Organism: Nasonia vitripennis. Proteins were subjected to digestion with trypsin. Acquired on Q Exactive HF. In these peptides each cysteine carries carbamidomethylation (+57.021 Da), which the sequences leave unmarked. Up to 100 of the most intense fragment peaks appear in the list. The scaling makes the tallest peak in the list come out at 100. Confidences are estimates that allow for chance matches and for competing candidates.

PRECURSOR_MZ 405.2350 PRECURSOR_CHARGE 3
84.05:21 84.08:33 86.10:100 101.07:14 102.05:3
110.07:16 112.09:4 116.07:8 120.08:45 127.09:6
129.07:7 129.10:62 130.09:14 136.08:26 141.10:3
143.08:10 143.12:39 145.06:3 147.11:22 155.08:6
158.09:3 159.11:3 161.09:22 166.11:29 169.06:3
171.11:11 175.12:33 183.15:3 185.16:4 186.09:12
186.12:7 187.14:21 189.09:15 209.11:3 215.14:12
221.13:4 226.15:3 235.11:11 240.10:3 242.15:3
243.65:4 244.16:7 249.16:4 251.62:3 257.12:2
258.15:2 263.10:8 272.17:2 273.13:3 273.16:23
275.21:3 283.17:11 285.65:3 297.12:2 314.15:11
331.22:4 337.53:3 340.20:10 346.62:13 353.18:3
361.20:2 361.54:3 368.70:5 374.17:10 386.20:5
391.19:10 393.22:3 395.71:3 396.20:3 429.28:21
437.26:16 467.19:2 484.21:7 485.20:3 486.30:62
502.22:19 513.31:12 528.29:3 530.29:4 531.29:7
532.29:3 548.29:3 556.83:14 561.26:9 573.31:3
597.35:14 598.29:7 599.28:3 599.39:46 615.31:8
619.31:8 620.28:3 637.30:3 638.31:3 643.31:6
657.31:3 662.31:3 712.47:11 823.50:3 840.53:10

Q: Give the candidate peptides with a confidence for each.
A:
1) TSGQQILGPGKK 99%

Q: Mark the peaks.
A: 84.05 Imm-Q-17, 84.08 Imm-K-17, 86.10 Imm-L/I, 101.07 Imm-Q, 129.10 y1-18, 130.09 y1-17, 147.11 y1, 161.09 a2, 189.09 b2, 215.14 y4(2+), 243.65 y5(2+), 275.21 y2, 283.17 int(PGK), 314.15 int(GQQ), 340.20 int(GPGK), 374.17 b4, 429.28 y4, 484.21 b5-18, 485.20 b5-17, 486.30 y5, 502.22 b5, 513.31 y10(2+), 556.83 y11(2+), 599.39 y6, 615.31 b6, 712.47 y7, 823.50 y8-17, 840.53 y8

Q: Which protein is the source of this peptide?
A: NSFL1 cofactor p47 (100116785, A0A7M7G2F7), residues 123 to 134.

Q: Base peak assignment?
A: The signal at m/z 86.10 is annotated Imm-L/I: the immonium ion of leucine or isoleucine.

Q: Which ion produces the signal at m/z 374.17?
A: m/z 374.17 is due to b4, that is, the first 4 residues (TSGQ), charge 1+.

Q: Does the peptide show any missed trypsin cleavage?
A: The missed-cleavage count is 1, with no cut after K11.